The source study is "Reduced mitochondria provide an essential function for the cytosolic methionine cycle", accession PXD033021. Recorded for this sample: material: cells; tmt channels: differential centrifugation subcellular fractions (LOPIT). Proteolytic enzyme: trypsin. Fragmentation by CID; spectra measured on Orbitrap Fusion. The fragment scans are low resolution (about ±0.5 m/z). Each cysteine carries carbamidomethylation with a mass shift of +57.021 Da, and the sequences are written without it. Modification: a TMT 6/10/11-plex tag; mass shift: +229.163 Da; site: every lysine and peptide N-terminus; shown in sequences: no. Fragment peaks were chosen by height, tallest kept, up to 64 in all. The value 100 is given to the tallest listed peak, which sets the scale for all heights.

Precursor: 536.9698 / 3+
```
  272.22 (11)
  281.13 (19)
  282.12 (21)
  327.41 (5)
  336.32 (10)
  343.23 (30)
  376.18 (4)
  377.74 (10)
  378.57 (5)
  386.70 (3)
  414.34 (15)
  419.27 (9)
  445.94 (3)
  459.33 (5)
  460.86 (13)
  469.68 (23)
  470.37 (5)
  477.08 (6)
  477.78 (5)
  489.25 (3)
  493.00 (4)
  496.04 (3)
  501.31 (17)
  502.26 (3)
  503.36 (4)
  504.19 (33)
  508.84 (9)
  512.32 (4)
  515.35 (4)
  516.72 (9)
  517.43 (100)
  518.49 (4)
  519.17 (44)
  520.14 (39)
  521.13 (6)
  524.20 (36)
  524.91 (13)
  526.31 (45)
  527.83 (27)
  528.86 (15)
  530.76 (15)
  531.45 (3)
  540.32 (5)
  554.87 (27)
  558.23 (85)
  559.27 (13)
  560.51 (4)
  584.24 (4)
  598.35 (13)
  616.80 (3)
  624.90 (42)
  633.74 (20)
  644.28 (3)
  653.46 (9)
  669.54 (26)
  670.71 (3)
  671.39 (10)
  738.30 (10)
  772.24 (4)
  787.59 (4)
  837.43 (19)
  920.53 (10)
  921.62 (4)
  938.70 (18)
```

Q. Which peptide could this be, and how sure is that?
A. VFFDVTIGSAAPR 99%

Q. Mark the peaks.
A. 272.22 [y2], 336.32 [y7++], 343.23 [y3], 386.70 [y8++], 414.34 [y4], 460.86 [b6-H2O++], 469.68 [b6++], 501.31 [y5], 502.26 [y5 iso1], 517.43 [b7-H2O++], 526.31 [b7++], 554.87 [b8++], 558.23 [y6], 559.27 [y6 iso1], 598.35 [b9++], 624.90 [b10-H2O++], 633.74 [b10++], 669.54 [b11++], 671.39 [y7], 738.30 [b4], 837.43 [b5], 920.53 [b6-H2O], 921.62 [b6-H2O iso1], 938.70 [b6]

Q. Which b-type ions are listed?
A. b4, b5, b6, b7, b8, b9, b10 and b11.

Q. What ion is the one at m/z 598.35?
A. The ion b9++ accounts for m/z 598.35: the first 9 residues (VFFDVTIGS), charge 2+.